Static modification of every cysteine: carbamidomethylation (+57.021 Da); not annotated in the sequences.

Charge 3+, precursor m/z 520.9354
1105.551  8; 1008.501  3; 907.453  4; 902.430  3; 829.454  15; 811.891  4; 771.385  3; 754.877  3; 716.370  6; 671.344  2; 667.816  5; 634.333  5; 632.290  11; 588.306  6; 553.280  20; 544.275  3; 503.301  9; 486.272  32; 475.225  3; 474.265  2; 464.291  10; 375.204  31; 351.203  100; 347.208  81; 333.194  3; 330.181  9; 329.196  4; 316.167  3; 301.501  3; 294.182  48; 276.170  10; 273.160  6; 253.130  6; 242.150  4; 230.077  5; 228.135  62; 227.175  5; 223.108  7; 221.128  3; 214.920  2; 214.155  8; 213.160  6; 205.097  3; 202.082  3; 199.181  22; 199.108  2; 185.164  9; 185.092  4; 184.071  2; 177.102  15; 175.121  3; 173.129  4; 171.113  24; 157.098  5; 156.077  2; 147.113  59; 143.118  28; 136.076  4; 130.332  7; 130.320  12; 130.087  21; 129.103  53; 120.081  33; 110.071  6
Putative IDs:
1. LINDPTFKPCPMK - 0.99
Modifications: only the fixed ones; Monoisotopic mass: 1559.7840 Da; Mass error: +0.2 ppm; Observed mass: 1559.784 Da; Order not fixed by the main ion series: N3-D4, F7-K8, P9-C10, P11-M12
Peaks accounted for:
| m/z | ion |
|---|---|
| 147.113 | y1 |
| 129.103 | y1-H2O |
| 120.081 | immonium F |
| 375.204 | y3 |
| 199.181 | a2 |
| 130.087 | y1-NH3 |
| 553.280 | y9^2+ |
| 632.290 | y5 |
| 1105.551 | y9 |
| 667.816 | y11^2+ |
| 227.175 | b2 |
| 907.453 | y7 |
| 544.275 | y9-H2O^2+ |
| 1008.501 | y8 |

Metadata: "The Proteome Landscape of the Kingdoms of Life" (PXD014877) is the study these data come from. Experimental condition: organism: Gallus gallus; fraction: high-pH fraction 7. Proteins were digested with trypsin. Instrument: Q Exactive (fragmentation by HCD).